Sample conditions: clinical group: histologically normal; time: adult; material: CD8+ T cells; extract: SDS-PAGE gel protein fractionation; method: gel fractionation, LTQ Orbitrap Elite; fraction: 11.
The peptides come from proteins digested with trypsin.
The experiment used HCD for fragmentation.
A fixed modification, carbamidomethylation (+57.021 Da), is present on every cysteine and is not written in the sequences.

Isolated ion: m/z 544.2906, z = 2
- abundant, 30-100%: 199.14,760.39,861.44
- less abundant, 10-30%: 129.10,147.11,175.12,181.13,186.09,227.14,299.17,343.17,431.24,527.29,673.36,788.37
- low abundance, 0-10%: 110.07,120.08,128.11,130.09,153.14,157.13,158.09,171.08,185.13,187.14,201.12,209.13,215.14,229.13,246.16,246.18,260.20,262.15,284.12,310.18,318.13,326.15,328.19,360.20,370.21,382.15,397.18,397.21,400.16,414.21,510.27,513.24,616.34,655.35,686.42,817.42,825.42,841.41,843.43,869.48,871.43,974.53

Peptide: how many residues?
Residue count: 10.

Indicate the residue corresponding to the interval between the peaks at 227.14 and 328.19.
gap=101.05; residue=threonine (T); residue mass=101.05

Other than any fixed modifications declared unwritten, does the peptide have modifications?
Yes, this peptide has acetylation on the N-terminus.

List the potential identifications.
* (+42.01)-ALTSELANAR (confident)

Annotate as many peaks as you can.
- 175.12: y1 +R
- 246.16: y2 +A
- 360.20: y3 +N
- 431.24: y4 +A
- 673.36: y6 +EL
- 760.39: y7 +S
- 861.44: y8 +T
- 974.53: y9 +L
- 227.14: b2 +(+42.01)-AL
- 328.19: b3 +T
- 158.09: y1-NH3
- 229.13: y2-NH3
- 343.17: y3-NH3
- 414.21: y4-NH3
- 527.29: y5-NH3
- 655.35: y6-H2O
- 843.43: y8-H2O
- 209.13: b2-H2O
- 310.18: b3-H2O
- 397.21: b4-H2O
- 199.14: a2
- 157.13: internal LA-CO
- 185.13: internal LA
- 186.09: internal AN
- 187.14: internal LT-CO
- 215.14: internal LT
- 299.17: internal LAN
- 318.13: internal TSE
- 370.21: internal LANA

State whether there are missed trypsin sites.
Zero.